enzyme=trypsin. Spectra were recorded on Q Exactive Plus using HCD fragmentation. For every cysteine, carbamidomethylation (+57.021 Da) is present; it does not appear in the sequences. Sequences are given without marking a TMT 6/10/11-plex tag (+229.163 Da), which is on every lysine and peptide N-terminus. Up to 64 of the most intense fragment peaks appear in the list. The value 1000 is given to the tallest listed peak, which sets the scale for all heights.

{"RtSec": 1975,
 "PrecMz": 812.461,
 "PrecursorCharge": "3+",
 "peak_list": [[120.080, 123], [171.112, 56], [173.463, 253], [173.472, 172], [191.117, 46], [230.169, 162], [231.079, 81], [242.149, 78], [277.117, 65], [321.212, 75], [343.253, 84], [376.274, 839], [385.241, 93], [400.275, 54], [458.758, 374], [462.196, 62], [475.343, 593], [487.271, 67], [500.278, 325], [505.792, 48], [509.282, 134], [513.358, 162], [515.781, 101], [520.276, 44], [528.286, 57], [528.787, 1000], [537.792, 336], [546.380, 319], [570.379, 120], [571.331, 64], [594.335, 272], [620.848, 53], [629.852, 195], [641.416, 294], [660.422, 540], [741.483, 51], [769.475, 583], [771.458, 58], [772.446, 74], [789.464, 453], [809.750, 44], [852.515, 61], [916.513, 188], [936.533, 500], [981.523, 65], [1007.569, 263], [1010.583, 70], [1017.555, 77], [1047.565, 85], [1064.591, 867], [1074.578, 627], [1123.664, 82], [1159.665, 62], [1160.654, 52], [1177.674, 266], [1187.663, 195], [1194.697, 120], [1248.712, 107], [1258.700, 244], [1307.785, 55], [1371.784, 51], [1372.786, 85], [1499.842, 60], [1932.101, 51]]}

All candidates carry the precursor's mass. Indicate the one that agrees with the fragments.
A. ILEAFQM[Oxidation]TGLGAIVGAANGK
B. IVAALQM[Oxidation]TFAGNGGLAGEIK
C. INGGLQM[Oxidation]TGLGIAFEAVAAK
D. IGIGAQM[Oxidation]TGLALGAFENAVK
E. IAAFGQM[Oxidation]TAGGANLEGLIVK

D, that is, IGIGAQM[Oxidation]TGLALGAFENAVK.

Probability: 0.99
Peaks accounted for: imm. F 120.080, internal GI 171.112, whole tag 230.169, internal IGA 242.149, internal FE 277.117, b1 343.253, y1 376.274, b2 400.275, internal AFEN 462.196, y2 475.343, b3 513.358, y3 546.380, b4 570.379, b5 641.416, y4 660.422, a6 741.483, b6 769.475, y5-H2O 771.458, y5 789.464, b7-CH4SO 852.515, b7 916.513, y6 936.533, y7 1007.569, b9-CH4SO 1010.583, b8 1017.555, y8-NH3 1047.565, y8 1064.591, b9 1074.578, b10-CH4SO 1123.664, y9-H2O 1159.665, y9-NH3 1160.654, y9 1177.674, b10 1187.663, b11-CH4SO 1194.697, y10 1248.712, b11 1258.700, b12-CH4SO 1307.785, b12 1371.784, b12 M+1 1372.786, b14 1499.842